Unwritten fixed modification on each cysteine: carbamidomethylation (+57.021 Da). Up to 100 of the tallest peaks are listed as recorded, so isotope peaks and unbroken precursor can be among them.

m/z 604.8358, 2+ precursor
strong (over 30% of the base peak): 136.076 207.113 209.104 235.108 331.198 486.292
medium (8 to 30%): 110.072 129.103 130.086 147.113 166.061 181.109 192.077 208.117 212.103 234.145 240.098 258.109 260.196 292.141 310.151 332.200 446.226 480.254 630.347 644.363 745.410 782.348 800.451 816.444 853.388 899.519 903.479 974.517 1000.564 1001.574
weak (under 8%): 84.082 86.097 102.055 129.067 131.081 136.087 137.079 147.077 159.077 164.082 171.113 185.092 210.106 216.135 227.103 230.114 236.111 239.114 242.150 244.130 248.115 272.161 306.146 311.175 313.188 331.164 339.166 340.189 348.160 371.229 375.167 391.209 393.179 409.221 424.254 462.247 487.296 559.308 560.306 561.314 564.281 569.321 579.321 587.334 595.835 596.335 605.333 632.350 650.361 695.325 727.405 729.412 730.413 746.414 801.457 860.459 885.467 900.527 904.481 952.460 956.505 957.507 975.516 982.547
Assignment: AHTVAVAIDPSK, almost certain
Modified residues: none
Formula: C53H89N15O17
From protein: 3,4-dihydroxy-2-butanone 4-phosphate synthase (ribB, A1B2B1)
Order not shown by the fragments: none
Fragment ions: 84.082 [Imm-K-NH3] | 86.097 [Imm-L/I] | 110.072 [Imm-H] | 129.103 [y1-H2O] | 130.086 [y1-NH3] | 147.113 [y1] | 171.113 [internal VA] | 181.109 [a2] | 185.092 [internal PS] | 209.104 [b2] | 210.106 [b2 13C] | 216.135 [y2-H2O] | 234.145 [y2] | 239.114 [internal HT] | 242.150 [internal AVA] | 272.161 [internal TVA] | 292.141 [b3-H2O] | 310.151 [b3] | 313.188 [y3-H2O] | 331.198 [y3] | 332.200 [y3 13C] | 371.229 [internal TVAV] | 391.209 [b4-H2O] | 409.221 [b4] | 446.226 [y4] | 462.247 [b5-H2O] | 480.254 [b5] | 559.308 [y5] | 560.306 [y11-H2O++] | 569.321 [y11++] | 579.321 [b6] | 595.835 [prec-H2O++] | 596.335 [prec-H2O++ 13C] | 630.347 [y6] | 632.350 [b7-H2O] | 650.361 [b7] | 729.412 [y7] | 730.413 [y7 13C] | 800.451 [y8] | 801.457 [y8 13C] | 860.459 [b9-H2O] | 899.519 [y9] | 900.527 [y9 13C] | 982.547 [y10-H2O] | 1000.564 [y10] | 1001.574 [y10 13C]
Likely co-fragmented peptide: AYASATGTPEIK [z=2] - 235.108 [b2] | 260.196 [y2] | 306.146 [b3] | 393.179 [b4] | 486.292 [y4] | 644.363 [y6] | 745.410 [y7] | 816.444 [y8] | 903.479 [y9] | 974.517 [y10]

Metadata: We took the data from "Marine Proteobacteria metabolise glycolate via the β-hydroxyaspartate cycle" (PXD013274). The sample under study is from Paracoccus denitrificans PD1222. The sample: strain: PD1222; material: cells; time: mid-exponential phase; extract: SDS lysate, tryptic peptides (SP3). Enzymatic digestion was performed using trypsin. What were the spectra measured on? Q Exactive.